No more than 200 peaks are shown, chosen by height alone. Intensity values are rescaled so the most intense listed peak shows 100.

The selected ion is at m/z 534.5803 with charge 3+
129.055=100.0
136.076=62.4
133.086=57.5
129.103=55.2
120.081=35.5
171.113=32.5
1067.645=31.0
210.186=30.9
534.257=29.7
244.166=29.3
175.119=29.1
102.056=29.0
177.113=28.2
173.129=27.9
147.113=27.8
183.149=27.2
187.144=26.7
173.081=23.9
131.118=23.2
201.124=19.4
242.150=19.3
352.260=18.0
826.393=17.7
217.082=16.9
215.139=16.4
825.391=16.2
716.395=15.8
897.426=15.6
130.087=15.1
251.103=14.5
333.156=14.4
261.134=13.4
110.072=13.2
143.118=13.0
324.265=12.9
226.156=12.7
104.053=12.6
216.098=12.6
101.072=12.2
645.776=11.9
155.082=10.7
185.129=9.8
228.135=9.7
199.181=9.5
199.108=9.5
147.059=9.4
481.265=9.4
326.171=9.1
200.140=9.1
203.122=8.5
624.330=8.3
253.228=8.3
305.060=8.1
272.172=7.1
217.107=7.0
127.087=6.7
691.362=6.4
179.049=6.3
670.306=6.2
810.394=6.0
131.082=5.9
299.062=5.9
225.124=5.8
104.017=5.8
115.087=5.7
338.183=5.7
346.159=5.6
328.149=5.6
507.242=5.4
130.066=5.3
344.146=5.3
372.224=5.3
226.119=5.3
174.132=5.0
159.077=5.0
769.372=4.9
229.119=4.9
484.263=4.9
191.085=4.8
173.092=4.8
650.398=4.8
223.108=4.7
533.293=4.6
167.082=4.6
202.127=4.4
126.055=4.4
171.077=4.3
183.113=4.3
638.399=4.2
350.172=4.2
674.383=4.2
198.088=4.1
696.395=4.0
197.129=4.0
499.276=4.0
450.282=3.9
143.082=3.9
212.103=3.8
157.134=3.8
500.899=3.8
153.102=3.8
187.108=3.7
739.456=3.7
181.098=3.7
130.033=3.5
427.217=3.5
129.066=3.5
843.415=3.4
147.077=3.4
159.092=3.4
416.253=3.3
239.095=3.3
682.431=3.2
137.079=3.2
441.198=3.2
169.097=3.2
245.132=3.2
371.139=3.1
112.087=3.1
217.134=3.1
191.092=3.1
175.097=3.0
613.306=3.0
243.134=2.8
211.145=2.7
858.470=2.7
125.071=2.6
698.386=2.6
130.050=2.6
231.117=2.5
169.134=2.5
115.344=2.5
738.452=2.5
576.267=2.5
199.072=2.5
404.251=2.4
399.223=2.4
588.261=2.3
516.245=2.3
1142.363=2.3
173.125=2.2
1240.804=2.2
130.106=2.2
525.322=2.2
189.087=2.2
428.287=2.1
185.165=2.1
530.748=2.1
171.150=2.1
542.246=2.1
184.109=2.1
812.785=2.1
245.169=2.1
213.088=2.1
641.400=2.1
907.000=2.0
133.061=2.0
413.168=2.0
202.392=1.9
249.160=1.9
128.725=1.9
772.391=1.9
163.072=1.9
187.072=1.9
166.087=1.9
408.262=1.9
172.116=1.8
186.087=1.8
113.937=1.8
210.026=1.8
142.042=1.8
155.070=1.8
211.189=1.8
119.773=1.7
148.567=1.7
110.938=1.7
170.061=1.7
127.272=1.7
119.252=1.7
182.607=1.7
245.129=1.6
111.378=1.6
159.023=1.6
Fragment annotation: 147.113 y1, 450.282 y3, 624.330 y4, 810.394 y6, 897.426 y7, 530.748 y8++, 588.261 y9++, 645.776 y10++, 500.899 y12+++, 199.108 b2, 427.217 b4, 542.246 b5, 129.103 y1-H2O, 130.087 y1-NH3, 217.134 y3-NH3++, 181.098 b2-H2O, 171.113 a2, 399.223 a4, 102.056 Imm-E, 112.087 Imm-R-NH3, 120.081 Imm-F, 136.076 Imm-Y, 137.079 Imm-Y isotope, 172.116 a2 isotope
Rank 1: TPLDDYSGEC(+71.04)FRK (medium, 75%)

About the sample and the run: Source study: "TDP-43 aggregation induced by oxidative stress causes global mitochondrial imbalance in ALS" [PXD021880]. The sample originates from Mus musculus. Protease: trypsin. The instrument used was Q Exactive HF. The software merged each recognised isotope cluster into one peak at charge 1.